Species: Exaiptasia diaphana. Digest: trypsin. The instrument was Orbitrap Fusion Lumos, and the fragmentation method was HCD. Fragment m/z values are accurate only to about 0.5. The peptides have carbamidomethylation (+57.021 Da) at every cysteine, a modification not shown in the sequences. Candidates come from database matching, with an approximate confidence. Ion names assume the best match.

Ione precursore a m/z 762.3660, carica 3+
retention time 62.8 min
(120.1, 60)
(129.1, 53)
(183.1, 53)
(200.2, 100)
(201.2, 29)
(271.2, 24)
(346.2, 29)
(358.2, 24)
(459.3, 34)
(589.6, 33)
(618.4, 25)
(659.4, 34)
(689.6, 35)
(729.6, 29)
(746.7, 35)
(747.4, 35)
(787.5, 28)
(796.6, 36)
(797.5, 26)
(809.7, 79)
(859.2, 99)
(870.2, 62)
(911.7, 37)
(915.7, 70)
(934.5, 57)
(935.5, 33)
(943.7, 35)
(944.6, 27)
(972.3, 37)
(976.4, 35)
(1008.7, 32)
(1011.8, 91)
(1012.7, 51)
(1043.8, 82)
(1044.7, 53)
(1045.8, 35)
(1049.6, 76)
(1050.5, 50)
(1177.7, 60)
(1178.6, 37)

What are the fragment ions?
y5 = 659.4, y6 +Q = 787.5, y7 +F = 934.5, y8 +D = 1049.6, y9 +K = 1177.7, y9^2 = 589.6, y11^2 +SI = 689.6, y13^2 +VD = 796.6, y14^2 +F = 870.2, y15^2 +M[Oxidation] = 943.7, y17^2 +AE = 1043.8, b2 +AQ = 200.2, b3 +A = 271.2, immonium F = 120.1, y8+i = 1050.5, y9+i = 1178.6

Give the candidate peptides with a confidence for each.
AQAEM[Oxidation]FVDSIKDFQNELQR
Assignment confidence: 99%
Next best: none